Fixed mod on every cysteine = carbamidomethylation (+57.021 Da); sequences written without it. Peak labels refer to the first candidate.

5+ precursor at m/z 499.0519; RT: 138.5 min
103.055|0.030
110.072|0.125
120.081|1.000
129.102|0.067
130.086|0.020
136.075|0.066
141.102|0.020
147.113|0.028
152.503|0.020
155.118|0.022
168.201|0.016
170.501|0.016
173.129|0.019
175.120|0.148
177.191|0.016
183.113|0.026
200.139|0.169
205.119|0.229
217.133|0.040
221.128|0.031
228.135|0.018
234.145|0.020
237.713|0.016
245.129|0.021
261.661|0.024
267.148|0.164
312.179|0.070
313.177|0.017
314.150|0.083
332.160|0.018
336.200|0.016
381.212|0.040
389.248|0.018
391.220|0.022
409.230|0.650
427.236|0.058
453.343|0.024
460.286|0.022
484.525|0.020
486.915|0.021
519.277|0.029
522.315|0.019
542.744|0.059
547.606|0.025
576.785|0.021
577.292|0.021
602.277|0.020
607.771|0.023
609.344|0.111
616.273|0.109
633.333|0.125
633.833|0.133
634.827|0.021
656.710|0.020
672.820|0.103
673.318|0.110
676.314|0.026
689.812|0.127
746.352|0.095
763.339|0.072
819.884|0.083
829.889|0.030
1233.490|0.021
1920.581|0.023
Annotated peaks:
- 110.072: H immonium
- 120.081: F immonium
- 136.075: Y immonium
- 175.120: y_1
- 205.119: y_3^2
- 217.133: internal PF-CO
- 245.129: internal PF
- 261.661: y_4^2
- 267.148: a_2
- 312.179: y_2
- 314.150: internal PFS-H2O
- 332.160: internal PFS
- 391.220: y_3-H2O
- 409.230: y_3
- 427.236: y_7^2
- 522.315: y_4
- 609.344: y_5
- 689.812: b_11^2
- 763.339: b_12^2
- 819.884: b_13^2
Likeliest peptide: FFAREPQDSYHFLPFSLPHR
Est. probability: 90%
Other possibilities: none in contention
Modified residues: none
Molecular formula: C119H163N31O29
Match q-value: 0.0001
Taxon: Macaca mulatta
Measured neutral mass: 2490.223 Da
Order not shown by the fragments: F1-H11, P14-F15

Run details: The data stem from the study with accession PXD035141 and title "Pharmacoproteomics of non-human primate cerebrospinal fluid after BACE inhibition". Species sampled: Macaca mulatta. Experimental condition: material: cerebrospinal fluid. Peptides were generated by digestion with trypsin. MS2 spectra: HCD, acquired on Q Exactive.